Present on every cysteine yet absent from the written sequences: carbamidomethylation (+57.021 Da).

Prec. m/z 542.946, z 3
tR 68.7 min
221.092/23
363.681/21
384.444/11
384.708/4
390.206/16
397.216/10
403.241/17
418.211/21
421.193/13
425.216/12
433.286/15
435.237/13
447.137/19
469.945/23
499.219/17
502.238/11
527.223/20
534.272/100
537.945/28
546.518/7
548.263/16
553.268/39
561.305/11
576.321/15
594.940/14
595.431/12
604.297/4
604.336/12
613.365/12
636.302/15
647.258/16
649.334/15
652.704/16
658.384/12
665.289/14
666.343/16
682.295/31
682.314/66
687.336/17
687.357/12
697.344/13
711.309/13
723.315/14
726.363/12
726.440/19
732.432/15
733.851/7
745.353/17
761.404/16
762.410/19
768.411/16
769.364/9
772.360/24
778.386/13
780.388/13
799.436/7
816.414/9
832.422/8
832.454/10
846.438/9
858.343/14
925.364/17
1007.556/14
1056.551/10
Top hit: SHSLQEIANLLNCK
Confidence: 0.99
Modifications: only the fixed ones
Formula: C68H115N21O23S
Taxon: Flavobacterium johnsoniae
Stretches of unproven order: S1-L4, N9-L10, N12-K14
Fragment ions:
y3	421.193
b4	425.216
y4	534.272
b5	553.268
b6-NH3	665.289
b6	682.314
y6	761.404
b7-NH3	778.386
y7	832.422
y9-H2O	1056.551

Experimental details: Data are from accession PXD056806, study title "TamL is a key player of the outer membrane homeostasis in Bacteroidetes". Species: Flavobacterium johnsoniae. Recorded for this sample: medium: CYE medium. Protein cleavage by trypsin. MS used: timsTOF Pro.